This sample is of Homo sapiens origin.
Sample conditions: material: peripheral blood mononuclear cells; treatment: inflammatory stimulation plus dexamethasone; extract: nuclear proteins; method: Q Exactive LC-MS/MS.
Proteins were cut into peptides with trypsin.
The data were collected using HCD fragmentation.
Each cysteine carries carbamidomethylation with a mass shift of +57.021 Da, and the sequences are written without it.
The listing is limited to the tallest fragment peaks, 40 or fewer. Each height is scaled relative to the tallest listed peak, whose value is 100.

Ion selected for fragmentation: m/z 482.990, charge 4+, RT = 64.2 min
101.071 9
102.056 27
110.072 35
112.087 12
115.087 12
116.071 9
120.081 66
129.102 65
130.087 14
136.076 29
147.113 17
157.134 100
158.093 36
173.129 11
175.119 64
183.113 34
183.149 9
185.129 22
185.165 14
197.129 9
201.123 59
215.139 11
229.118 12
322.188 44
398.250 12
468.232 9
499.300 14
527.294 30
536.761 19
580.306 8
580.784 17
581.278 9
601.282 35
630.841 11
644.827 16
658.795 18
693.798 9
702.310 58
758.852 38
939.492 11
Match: AIEVLSDEHAREMCLR, 0.99
Mods: only the fixed ones; Elemental formula: C79H133N25O27S2; Theoretical neutral mass: 1927.9244 Da; Matched intensity: 58%; Bonds covered: 8 of 15; Source protein: Pre-mRNA-splicing factor SYF1 (XAB2, Q9HCS7); Organism: Homo sapiens; Precursor neutral mass: 1927.931 Da; Order not fixed by the main ion series: A1-I2, E3-V4, A10-L15
Ion assignments:
| m/z | ion |
|---|---|
| 175.119 | y1 |
| 468.232 | y7(2+) |
| 536.761 | y8(2+) |
| 601.282 | y9(2+) |
| 658.795 | y10(2+) |
| 702.310 | y11(2+) |
| 758.852 | y12(2+) |
| 185.129 | b2 |
| 158.093 | y1-17 |
| 693.798 | y11-17(2+) |
| 157.134 | a2 |
| 173.129 | internal LS-28 |
| 183.113 | internal LS-18 |
| 201.123 | internal LS |
| 229.118 | internal EV |
| 102.056 | immonium E |
| 110.072 | immonium H |
| 112.087 | immonium R-17 |